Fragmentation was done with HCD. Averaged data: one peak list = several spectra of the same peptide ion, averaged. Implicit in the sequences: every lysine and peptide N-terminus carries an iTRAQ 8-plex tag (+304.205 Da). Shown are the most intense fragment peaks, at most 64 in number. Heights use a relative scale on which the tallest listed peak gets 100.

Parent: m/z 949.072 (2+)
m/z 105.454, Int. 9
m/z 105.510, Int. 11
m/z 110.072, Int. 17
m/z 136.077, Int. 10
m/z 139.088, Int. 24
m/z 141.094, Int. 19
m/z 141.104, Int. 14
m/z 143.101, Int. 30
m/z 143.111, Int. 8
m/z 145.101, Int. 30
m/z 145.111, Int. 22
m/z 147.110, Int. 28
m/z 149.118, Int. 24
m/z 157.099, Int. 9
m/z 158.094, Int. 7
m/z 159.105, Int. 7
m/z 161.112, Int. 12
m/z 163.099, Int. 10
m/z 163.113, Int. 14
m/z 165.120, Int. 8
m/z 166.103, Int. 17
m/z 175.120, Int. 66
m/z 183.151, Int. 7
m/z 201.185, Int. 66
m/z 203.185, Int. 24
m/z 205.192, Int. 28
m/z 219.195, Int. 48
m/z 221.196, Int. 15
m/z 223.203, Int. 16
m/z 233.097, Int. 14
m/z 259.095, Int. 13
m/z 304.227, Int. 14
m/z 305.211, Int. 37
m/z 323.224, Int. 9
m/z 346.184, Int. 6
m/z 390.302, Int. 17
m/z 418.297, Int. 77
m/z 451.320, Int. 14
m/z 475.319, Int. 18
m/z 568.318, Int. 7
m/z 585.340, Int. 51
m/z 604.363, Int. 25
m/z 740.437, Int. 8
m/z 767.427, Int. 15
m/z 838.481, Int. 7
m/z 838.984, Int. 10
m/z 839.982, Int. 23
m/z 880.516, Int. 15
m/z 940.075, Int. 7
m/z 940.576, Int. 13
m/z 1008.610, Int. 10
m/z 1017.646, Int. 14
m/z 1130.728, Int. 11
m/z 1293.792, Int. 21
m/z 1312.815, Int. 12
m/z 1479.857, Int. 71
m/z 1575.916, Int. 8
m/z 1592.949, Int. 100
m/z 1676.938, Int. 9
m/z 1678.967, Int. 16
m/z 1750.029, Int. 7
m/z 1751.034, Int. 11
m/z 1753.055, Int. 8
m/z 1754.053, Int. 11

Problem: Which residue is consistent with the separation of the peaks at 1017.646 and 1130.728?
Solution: Measured gap 113.082 versus residue mass 113.084: a match to leucine or isoleucine (L/I).

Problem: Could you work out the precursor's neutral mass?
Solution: First m/z − 1.00728, then × 2: 1896.129 Da.

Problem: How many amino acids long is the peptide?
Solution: Residues: 11.

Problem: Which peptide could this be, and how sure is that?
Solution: {"LGEYLKPLAER": "almost certain"}

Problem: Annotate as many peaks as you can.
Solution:
- 136.077: immonium Y
- 158.094: y(1)-NH3
- 175.120: y(1)
- 305.211: whole tag
- 390.302: a(1)
- 418.297: b(1)
- 475.319: b(2)
- 568.318: y(5)-NH3
- 585.340: y(5)
- 604.363: b(3)
- 740.437: y(10) 2+
- 767.427: b(4)
- 880.516: b(5)
- 940.075: p-H2O 2+
- 940.576: p-NH3 2+
- 1017.646: y(6)
- 1130.728: y(7)
- 1293.792: y(8)
- 1312.815: b(6)
- 1479.857: y(10)